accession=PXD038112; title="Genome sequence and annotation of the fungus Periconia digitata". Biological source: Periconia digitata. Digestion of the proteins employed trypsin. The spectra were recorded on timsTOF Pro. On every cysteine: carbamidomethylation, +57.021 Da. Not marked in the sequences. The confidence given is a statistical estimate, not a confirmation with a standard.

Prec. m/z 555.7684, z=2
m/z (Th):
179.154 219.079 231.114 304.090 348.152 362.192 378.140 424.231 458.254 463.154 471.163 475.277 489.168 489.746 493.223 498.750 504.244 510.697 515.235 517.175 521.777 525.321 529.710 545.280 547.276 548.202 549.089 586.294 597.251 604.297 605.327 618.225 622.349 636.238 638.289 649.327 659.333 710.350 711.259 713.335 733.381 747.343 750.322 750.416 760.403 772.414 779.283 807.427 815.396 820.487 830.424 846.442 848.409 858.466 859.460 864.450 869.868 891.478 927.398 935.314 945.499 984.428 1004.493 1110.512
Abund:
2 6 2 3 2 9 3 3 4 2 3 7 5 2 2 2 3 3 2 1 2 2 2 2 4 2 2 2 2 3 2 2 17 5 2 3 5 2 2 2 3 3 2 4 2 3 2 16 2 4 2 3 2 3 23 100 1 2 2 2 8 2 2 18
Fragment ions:
- y5, 622.349
- y7, 807.427
- y8, 864.450
- b3, 304.090
- b5, 489.168
- b6, 636.238
- y4-NH3, 458.254
- y5-NH3, 605.327
- y6-NH3, 733.381
- y8-H2O, 846.442
- b5-H2O, 471.163
- b6-H2O, 618.225
- a2, 219.079
- prec, 1110.512
Sequences that fit:
#1 DMGGQFLTNK (90%)
Modifications: none
Monoisotopic mass: 1109.5175 Da
Explained intensity: 55%
Protein match: Adenosine deaminase domain-containing protein (PDIGIT_LOCUS14183, A0A9W4URU7)
Residues: 151-160
Observed mass: 1109.522 Da
Residues whose order the peaks leave open: D1-M2, G4-Q5, L7-K10